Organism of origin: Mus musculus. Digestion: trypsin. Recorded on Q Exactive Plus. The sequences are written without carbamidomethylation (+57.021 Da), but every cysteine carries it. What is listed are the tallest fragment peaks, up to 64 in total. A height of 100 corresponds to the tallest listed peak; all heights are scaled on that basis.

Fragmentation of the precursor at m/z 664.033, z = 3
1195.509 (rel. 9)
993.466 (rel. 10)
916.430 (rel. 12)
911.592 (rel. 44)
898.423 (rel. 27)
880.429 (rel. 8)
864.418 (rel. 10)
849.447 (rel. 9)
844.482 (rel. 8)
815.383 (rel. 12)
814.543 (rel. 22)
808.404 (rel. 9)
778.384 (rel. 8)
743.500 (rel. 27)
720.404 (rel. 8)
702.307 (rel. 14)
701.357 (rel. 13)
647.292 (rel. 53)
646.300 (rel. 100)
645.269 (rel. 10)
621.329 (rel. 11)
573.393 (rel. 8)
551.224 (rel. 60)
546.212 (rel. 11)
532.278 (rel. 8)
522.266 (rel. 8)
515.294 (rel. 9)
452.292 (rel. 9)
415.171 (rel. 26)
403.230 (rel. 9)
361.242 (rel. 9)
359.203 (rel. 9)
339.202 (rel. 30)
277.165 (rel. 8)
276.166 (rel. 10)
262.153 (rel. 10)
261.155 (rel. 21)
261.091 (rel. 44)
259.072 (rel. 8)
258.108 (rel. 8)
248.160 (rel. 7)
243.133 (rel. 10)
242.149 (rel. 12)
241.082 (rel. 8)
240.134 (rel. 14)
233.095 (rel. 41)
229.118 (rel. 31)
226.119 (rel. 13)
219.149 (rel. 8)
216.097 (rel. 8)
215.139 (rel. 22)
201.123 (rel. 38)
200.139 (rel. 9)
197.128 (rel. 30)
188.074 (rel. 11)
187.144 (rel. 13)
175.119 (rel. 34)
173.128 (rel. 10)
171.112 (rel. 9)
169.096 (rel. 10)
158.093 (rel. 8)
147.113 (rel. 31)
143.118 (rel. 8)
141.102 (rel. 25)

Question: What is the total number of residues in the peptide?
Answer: Residue count: 18.

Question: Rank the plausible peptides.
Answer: {"NYHMVGLTYPAAVIVTLK": "very strong"}

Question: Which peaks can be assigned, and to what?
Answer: [(261.091, "b2-NH3+"), (911.592, "y9+"), (147.113, "y1+"), (339.202, "internal-PAAV"), (898.423, "b8-H2O+"), (743.500, "y7+"), (415.171, "b3+"), (814.543, "y8+"), (240.134, "internal-PAA"), (702.307, "b6+"), (242.149, "internal-AAV"), (916.430, "b8+"), (815.383, "b7+"), (546.212, "b4+"), (645.269, "b5+"), (361.242, "y3+"), (573.393, "y5+")]

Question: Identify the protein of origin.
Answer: Dual specificity calcium/calmodulin-dependent 3',5'-cyclic nucleotide phosphodiesterase 1A (Pde1a, Q61481), residues 138 to 155.